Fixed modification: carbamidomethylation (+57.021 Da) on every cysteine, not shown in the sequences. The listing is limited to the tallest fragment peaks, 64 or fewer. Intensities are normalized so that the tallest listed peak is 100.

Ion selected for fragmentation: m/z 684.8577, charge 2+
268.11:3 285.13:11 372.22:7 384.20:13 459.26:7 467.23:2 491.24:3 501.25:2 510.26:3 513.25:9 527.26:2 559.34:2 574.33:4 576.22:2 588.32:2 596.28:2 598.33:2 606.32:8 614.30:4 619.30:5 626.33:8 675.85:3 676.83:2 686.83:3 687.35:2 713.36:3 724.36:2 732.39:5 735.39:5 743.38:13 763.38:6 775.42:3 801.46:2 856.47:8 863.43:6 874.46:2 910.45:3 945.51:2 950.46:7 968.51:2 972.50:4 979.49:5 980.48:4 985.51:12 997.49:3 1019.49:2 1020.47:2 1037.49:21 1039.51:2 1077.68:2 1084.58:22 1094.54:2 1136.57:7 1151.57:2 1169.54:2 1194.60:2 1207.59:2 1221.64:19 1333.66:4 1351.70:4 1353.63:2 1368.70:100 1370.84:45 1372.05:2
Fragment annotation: y4 at 372.22 | y5 at 459.26 | y6 at 606.32 | y7 at 743.38 | y8 at 856.47 | y9 at 985.51 | y10 at 1084.58 | y11 at 1221.64 | b2 at 285.13 | b3 at 384.20 | b4 at 513.25 | b5 at 626.33 | b6 at 763.38 | b7 at 910.45 | b8 at 997.49 | b9 at 1094.54 | b10 at 1151.57 | b8-H2O at 979.49 | a5 at 598.33 | a6 at 735.39 | precursor-H2O^2+ at 675.85 | precursor at 1368.70 | ELHF internal at 527.26
Match: FHVELHFSPGAK (confidence 99%)
Chemical formula: C65H93N17O16
Cleavages seen: 10 of 11
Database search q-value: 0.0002
Protein match: Inositol hexakisphosphate and diphosphoinositol-pentakisphosphate kinase 2 (Ppip5k2, Q6ZQB6)
Position in protein: 893-904
Taxon: Mus musculus
Measured neutral mass: 1367.701 Da
Stretches of unproven order: A11-K12

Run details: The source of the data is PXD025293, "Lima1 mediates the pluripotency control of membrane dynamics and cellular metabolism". The sample comes from Mus musculus. Sample conditions: treatment: proximity-dependent biotinylation of Lima1 interactors; extract: anti-biotin antibody enrichment of biotinylated peptides. Digestion of the proteins employed trypsin. MS used: timsTOF Pro. Fragments with a clear isotope pattern were recalculated as singly charged ions.